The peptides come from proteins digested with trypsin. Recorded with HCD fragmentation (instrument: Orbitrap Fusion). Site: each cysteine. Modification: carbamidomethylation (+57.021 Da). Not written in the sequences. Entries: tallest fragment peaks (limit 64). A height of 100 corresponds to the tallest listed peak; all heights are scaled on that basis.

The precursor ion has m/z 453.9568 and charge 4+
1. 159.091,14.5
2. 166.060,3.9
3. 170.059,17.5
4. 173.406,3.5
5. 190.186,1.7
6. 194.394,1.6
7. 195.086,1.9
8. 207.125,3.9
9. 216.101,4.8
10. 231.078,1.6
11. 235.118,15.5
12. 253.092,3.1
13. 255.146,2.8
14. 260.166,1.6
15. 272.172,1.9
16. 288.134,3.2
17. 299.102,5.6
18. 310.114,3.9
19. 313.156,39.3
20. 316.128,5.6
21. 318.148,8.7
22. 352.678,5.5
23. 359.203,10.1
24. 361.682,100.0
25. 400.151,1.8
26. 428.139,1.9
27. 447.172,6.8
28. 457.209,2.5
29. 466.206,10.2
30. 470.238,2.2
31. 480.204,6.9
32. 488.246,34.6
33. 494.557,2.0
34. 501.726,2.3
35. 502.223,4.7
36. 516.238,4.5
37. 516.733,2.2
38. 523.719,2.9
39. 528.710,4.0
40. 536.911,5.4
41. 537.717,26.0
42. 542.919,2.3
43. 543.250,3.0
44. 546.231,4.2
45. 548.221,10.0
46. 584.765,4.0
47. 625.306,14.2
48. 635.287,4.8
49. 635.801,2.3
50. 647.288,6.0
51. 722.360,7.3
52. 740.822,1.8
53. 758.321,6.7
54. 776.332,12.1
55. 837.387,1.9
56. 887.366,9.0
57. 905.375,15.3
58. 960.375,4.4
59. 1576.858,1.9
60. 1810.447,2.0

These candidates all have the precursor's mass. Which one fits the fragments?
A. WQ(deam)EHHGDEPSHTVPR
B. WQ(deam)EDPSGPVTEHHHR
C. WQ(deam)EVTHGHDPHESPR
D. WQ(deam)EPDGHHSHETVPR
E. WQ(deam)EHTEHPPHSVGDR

C (WQ(deam)EVTHGHDPHESPR). For the b and y ions, the match counts are 3 for A, 2 for B, 14 for C, 3 for D and 3 for E.

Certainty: 99%
Explained peaks: Imm-W = 159.091, int(HG) = 195.086, int(PH-CO) = 207.125, int(PH) = 235.118, int(HD) = 253.092, y2-NH3 = 255.146, y2 = 272.172, a2 = 288.134, b2-NH3 = 299.102, int(GHD) = 310.114, y5++ = 313.156, b2 = 316.128, y6-H2O++ = 352.678, y3 = 359.203, y6++ = 361.682, b3-NH3 = 428.139, int(HGHD) = 447.172, y4-H2O = 470.238, b8-NH3++ = 480.204, y4 = 488.246, y9++ = 516.238, b9-NH3++ = 537.717, y14+++ = 542.919, y14+++ isotope = 543.250, b9++ = 546.231, y10++ = 584.765, y5 = 625.306, y11++ = 635.287, y6 = 722.360, y13-NH3++ = 740.822, y7 = 837.387